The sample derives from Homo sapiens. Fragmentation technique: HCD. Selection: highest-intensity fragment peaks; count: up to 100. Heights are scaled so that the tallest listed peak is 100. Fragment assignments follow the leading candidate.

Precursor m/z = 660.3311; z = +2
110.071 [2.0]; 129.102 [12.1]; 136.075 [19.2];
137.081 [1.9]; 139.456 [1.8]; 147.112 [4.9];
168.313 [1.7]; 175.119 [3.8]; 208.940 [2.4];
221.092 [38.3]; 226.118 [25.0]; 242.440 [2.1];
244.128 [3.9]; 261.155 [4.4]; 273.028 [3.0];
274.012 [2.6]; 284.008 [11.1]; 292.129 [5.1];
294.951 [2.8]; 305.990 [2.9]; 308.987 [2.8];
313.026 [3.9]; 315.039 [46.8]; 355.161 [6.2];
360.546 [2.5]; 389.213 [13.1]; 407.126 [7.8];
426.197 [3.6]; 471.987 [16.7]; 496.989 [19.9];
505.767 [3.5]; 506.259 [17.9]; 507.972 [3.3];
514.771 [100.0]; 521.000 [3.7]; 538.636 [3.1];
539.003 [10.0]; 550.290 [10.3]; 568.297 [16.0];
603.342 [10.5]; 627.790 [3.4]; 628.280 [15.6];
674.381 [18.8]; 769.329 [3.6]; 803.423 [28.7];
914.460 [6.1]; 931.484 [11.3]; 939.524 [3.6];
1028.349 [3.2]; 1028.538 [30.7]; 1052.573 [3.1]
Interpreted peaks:
y1: 147.11
y2: 261.16
y4: 389.21
y6: 603.34
y7: 674.38
y8: 803.42
y9: 931.48
y10: 1028.54
y10++: 514.77
y11++: 550.29
b2: 221.09
b3: 292.13
y1-H2O: 129.10
y2-NH3: 244.13
y9-NH3: 914.46
y10-H2O++: 505.77
y10-NH3++: 506.26
int PQ: 226.12
int PQE: 355.16
int APQE: 426.20
Imm-Y: 136.08
Imm-Y iso1: 137.08
Best hit: YGAPQEATLGANK 0.99
Molecular formula: C57H90N16O20
Share of listed intensity explained: 65%
Bond coverage: 9 of 12
Protein match: Peptidyl-prolyl cis-trans isomerase FKBP10 (FKBP10, Q96AY3)
Location: 422-434
Precursor neutral mass: 1318.648 Da
Order not shown by the fragments: Y1-G2, T8-L9, G10-A11